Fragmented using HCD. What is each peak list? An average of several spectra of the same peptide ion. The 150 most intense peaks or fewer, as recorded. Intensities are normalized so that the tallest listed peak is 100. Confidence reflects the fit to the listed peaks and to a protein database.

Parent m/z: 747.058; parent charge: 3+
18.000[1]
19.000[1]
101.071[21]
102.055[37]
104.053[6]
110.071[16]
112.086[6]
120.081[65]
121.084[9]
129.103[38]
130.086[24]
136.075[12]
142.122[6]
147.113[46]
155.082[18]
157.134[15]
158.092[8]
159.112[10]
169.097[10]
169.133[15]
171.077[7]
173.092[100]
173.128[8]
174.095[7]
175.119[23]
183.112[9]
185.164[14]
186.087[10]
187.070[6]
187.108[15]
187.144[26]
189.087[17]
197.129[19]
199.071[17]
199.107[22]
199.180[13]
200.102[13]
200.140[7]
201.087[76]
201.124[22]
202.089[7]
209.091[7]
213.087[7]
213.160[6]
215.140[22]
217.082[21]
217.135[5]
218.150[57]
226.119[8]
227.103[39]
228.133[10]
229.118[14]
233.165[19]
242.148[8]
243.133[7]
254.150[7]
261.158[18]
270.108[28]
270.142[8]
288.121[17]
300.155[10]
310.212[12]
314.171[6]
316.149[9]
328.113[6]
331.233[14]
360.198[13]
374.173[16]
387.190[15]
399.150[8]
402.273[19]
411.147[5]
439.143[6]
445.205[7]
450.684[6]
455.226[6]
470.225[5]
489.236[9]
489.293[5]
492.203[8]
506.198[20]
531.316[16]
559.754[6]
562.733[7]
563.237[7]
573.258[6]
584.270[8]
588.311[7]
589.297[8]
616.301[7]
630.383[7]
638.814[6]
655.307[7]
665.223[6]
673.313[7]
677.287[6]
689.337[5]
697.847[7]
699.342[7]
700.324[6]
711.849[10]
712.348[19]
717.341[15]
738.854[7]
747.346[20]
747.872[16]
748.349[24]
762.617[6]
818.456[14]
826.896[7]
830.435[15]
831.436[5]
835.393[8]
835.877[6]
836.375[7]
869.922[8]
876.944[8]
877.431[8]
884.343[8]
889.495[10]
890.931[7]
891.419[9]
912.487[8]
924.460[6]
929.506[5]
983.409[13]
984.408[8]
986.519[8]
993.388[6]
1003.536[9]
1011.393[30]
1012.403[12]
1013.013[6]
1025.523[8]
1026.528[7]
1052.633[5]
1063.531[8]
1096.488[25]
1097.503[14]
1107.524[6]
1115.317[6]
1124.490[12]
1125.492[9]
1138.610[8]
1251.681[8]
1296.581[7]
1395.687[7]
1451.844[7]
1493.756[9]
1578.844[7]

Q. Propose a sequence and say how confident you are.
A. AESEPKFAQLLNATSVEAIAK with a sodium ion in place of a proton (+21.982 Da) (unlocalised) [0.99]

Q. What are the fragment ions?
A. 173.092 a2; 201.087 b2; 120.081 immonium F; 218.150 y2; 147.113 y1; 129.103 y1-H2O; 102.055 immonium E; 270.108 b3-H2O; 130.086 y1-NH3; 201.124 y2-NH3; 101.071 immonium Q; 402.273 y4; 288.121 b3; 531.316 y5; 374.173 int. NATS; 387.190 int. SVEA; 331.233 y3; 818.456 y8; 889.495 y9; 300.155 int. VEA; 121.084 immonium F+i; 1003.536 y10; 316.149 int. SVE; 986.519 y10-NH3; 200.140 y2-H2O; 630.383 y6; 202.089 b2+i; 174.095 a2+i; 439.143 b4; 314.171 int. EAI; 411.147 a4

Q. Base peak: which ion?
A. That peak, m/z 173.092, is a2: the first 2 residues (AE), charge 1+, minus CO.

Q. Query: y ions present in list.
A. y1, y2, y3, y4, y5, y6, y8, y9 and y10.